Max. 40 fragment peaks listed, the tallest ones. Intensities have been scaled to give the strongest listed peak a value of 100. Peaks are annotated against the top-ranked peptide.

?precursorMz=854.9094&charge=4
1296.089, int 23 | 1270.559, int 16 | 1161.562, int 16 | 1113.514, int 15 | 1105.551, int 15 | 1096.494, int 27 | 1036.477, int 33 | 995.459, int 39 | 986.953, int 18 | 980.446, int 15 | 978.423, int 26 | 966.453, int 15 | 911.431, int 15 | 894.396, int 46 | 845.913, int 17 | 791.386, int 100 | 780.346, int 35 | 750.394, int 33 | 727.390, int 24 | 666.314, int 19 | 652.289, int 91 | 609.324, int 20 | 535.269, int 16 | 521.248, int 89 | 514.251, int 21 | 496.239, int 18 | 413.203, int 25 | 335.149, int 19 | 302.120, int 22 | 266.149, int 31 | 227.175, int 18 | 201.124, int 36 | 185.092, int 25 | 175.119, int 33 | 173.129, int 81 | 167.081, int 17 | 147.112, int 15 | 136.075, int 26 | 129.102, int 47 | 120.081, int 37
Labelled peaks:
y1+ +R	175.119
y2+ +C[Carbamidomethyl]	335.149
y4+ +SV	521.248
y5+ +M	652.289
y6+ +Q	780.346
y7+ +N	894.396
y8+ +T	995.459
y9+ +T	1096.494
y17++	986.953
b2+ +SL	201.124
y8-NH3+	978.423
b18-NH3++	966.453
a2+	173.129
PS-H2O internal	167.081
PS internal	185.092
PSVE internal	413.203
PSVET internal	514.251
Potential peptides:
1) SLPSVETLGC[Carbamidomethyl]TSVIC[Propionamide]SDKTGTLTTNQMSVC[Carbamidomethyl]R (very weak)
Observed mass: 3415.608 Da

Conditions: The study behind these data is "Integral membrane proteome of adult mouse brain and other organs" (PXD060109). Taxon: Mus musculus. Membrane preparations extracted with 100 mM Na2CO3 pH 11, pellets solubilized in ComplexioLyte91, short SDS-PAGE, in-gel tryptic digestion; nanoLC C18 reversed-phase, LTQ Orbitrap XL (also Q Exactive HF-X), label-free quantification. Sample conditions: genotype: wild type; material: heart; extract: integral membrane fraction (carbonate-extracted); time: adult. Digestion of the proteins employed trypsin.